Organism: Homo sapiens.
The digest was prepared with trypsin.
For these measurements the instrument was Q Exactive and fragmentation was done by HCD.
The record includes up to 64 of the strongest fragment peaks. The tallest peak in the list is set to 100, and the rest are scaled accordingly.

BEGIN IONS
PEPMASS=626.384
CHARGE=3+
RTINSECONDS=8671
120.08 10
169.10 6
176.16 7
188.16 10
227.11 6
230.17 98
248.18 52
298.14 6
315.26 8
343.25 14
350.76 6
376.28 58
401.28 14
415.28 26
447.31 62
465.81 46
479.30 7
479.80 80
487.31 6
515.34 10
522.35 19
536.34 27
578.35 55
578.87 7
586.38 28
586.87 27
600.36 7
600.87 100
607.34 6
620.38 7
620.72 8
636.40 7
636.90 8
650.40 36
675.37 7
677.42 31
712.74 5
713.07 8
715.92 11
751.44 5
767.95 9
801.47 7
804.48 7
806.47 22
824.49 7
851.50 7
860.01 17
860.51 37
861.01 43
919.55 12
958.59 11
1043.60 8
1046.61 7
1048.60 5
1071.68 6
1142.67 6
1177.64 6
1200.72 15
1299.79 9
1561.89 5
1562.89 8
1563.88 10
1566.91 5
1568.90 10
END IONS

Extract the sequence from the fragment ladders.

The precursor has m/z 626.384 and charge 3+, which gives a neutral mass of 1876.130 Da.

y-ion ladder, read starting at the C-terminus, from H2O plus a proton (19.018):
y1 376.28: +357.26 = K(+229.16)
y2 447.31: +71.03 = A
y3 578.35: +131.04 = M
y4 677.42: +99.07 = V
y5 806.47: +129.05 = E
y6 919.55: +113.08 = L/I
y7 1048.60: +129.05 = E
y8 1177.64: +129.04 = E
Beyond the last y ion, up to the whole peptide (MH+): 699.50 = tentatively K(+229.16) + L/I, after taking off the terminal +229.16, order unknown

In the b series, reading runs from the N-terminus and begins at a proton (1.007):
b1 343.25: +342.24 = L/I with the terminal +229.16
b? 958.59: +615.34 = a stretch of undetermined residues
b? 1071.68: +113.09 = L/I
b? 1200.72: +129.04 = E
b? 1299.79: +99.07 = V
From: last b ion; to: whole peptide (MH+ - H2O); difference: 559.34 = a stretch of undetermined residues

From b 343.25, y 1177.64 and the neutral mass: 357.25 = K(+229.16)

The peptide assignment is (tmt)-LK(tmt)EEIEVMAK(tmt), for which the calculated mass is 1876.131 Da. The ladders do not distinguish L from I.

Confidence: 99%
Explained peaks: 600.87 -> b6(2+) | 230.17 -> cleaved tag | 479.80 -> b4(2+) | 447.31 -> y2 | 376.28 -> y1 | 578.35 -> y3 | 650.40 -> b7(2+) | 677.42 -> y4 | 536.34 -> b5(2+) | 415.28 -> b3(2+) | 806.47 -> y5 | 1200.72 -> b6 | 343.25 -> b1 | 919.55 -> y6 | 958.59 -> b4 | 715.92 -> b8(2+) | 767.95 -> y9(2+) | 1299.79 -> b7 | 620.72 -> precursor-H2O(3+)+i | 315.26 -> a1 | 620.38 -> precursor-H2O(3+) | 1071.68 -> b5 | 1177.64 -> y8 | 487.31 -> int(K(tmt)E) | 350.76 -> b2(2+) | 751.44 -> b9(2+) | 1048.60 -> y7